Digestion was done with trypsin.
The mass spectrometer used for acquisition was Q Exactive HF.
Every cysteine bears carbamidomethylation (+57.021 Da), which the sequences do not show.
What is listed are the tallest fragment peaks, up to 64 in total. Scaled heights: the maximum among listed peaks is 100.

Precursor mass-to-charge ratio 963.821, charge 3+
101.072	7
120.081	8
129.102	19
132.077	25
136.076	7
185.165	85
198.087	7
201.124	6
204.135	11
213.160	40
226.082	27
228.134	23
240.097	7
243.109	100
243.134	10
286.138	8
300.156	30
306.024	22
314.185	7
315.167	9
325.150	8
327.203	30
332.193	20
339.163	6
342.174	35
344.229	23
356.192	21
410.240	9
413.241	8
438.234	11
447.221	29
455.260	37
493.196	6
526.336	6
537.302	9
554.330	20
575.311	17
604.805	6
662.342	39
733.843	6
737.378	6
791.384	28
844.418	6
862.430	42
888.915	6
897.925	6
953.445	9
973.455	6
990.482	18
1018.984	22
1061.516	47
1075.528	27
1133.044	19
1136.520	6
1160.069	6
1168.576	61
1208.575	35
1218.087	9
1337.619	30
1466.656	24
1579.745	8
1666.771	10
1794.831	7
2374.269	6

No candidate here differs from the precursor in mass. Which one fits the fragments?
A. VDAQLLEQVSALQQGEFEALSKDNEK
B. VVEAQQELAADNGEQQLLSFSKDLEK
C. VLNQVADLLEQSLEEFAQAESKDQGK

It's C: VLNQVADLLEQSLEEFAQAESKDQGK.

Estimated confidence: near certain
Matched peaks: 204.14 -> y2 | 332.19 -> y3 | 447.22 -> y4 | 575.31 -> y5 | 662.34 -> y6 | 791.38 -> y7 | 862.43 -> y8 | 990.48 -> y9 | 1061.52 -> y10 | 1208.58 -> y11 | 604.81 -> y11(2+) | 1337.62 -> y12 | 1466.66 -> y13 | 733.84 -> y13(2+) | 1579.75 -> y14 | 1666.77 -> y15 | 1794.83 -> y16 | 897.93 -> y16(2+) | 1018.98 -> y18(2+) | 1075.53 -> y19(2+) | 1133.04 -> y20(2+) | 1168.58 -> y21(2+) | 1218.09 -> y22(2+) | 213.16 -> b2 | 327.20 -> b3 | 455.26 -> b4 | 554.33 -> b5 | 129.10 -> y1-H2O | 315.17 -> y3-NH3 | 844.42 -> y8-H2O | 973.46 -> y9-NH3 | 888.92 -> y16-H2O(2+) | 953.45 -> y17-H2O(2+) | 1160.07 -> y21-NH3(2+) | 438.23 -> b4-NH3 | 537.30 -> b5-NH3 | 185.17 -> a2 | 526.34 -> a5 | 201.12 -> SL internal | 228.13 -> LN internal | 243.11 -> NQ internal | 243.13 -> LE internal | 286.14 -> VAD internal | 300.16 -> ADL internal | 342.17 -> NQV internal | 356.19 -> LNQ internal | 413.24 -> ADLL internal | 101.07 -> Imm-Q | 120.08 -> Imm-F